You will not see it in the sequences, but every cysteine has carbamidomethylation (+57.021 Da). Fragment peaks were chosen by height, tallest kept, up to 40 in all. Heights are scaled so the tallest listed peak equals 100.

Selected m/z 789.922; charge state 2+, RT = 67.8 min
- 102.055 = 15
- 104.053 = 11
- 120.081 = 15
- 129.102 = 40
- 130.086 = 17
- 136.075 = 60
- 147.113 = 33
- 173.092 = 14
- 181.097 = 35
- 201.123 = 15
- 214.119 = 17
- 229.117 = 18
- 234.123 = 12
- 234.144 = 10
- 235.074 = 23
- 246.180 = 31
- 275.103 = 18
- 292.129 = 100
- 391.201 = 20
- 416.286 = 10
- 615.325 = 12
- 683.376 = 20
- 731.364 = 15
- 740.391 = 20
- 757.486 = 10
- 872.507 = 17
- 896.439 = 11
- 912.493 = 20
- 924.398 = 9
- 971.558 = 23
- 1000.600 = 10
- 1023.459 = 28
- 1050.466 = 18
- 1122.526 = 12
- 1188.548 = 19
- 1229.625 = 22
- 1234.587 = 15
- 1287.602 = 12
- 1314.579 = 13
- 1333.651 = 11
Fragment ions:
  129.102 y1-H2O+
  130.086 y1-NH3+
  136.075 Imm-Y
  147.113 y1+
  214.119 b2+
  246.180 y2+
  416.286 y4+
  683.376 y12++
  740.391 y13++
  757.486 y7+
  872.507 y8+
  1000.600 y9+
  1050.466 b9+
  1234.587 b11+
  1333.651 b12+
Assignment: VNSDYKDLDIAVVK, secure, 99%
PTMs: none
Molecular formula: C70H115N17O24
Matched intensity: 40%
Cleavages seen: 10 of 13
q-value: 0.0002
Precursor neutral mass: 1577.829 Da
Residues whose order the peaks leave open: S3-Y5, L8-D9

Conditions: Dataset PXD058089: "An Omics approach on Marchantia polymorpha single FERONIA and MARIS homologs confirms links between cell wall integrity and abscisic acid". Sample from Marchantia polymorpha. Experimental condition: run type: fraction series; material: thallus with rhizoids; pooled conditions: Tak-1, Tak-2, Mpfer-1, Mpmri-1; extract: strong cation exchange fractionation; fraction: SCX fraction 5. Proteins were subjected to digestion with trypsin. Tandem mass spectra were obtained on Q Exactive Plus by means of HCD fragmentation.